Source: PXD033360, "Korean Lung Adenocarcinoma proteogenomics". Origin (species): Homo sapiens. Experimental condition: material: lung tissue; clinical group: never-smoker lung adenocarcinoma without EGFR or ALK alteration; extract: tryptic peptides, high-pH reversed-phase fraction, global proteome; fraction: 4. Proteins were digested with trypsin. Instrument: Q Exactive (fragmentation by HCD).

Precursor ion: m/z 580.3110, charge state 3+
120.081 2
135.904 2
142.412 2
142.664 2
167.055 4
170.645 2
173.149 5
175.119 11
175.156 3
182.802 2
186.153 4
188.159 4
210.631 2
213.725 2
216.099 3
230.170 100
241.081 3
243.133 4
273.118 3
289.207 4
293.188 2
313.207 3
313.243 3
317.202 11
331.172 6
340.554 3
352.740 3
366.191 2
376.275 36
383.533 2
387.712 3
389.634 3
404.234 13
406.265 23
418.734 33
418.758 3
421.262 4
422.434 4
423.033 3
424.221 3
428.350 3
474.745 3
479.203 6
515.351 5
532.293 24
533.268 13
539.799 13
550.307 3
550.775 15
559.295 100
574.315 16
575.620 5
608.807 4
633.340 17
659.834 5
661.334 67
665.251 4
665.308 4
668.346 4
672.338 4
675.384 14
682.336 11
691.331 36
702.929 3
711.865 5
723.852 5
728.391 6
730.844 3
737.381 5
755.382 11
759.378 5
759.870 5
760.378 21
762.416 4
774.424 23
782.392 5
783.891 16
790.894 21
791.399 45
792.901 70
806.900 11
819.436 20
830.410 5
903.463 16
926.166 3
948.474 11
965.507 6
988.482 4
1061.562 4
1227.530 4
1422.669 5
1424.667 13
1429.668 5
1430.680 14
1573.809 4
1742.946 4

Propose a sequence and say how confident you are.
[TMT6plex]-SSQELEGSC[Carbamidomethyl]RK[TMT6plex] [secure]

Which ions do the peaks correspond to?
{"tag ion": 230.170, "a(1)": 289.207, "b(1)": 317.202, "y(1)": 376.275, "b(2)": 404.234, "y(5)^2": 418.734, "y(6)-17^2": 474.745, "y(2)-17": 515.351, "b(3)": 532.293, "y(7)^2": 539.799, "a(4)": 633.340, "y(9)-17^2": 659.834, "b(4)": 661.334, "y(9)^2": 668.346, "y(3)-17": 675.384, "y(10)^2": 711.865, "y(4)-17": 762.416, "b(5)": 774.424, "y(5)-17": 819.436, "b(6)": 903.463, "y(6)-17": 948.474, "y(6)": 965.507, "y(7)-17": 1061.562}

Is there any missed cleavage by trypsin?
The count is 1, after R10.

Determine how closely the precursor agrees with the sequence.
That is an error of +1.5 ppm, since the calculated m/z is 580.3101.

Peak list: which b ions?
b1, b2, b3, b4, b5 and b6.

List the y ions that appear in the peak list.
y1, y5, y6, y7, y9 and y10.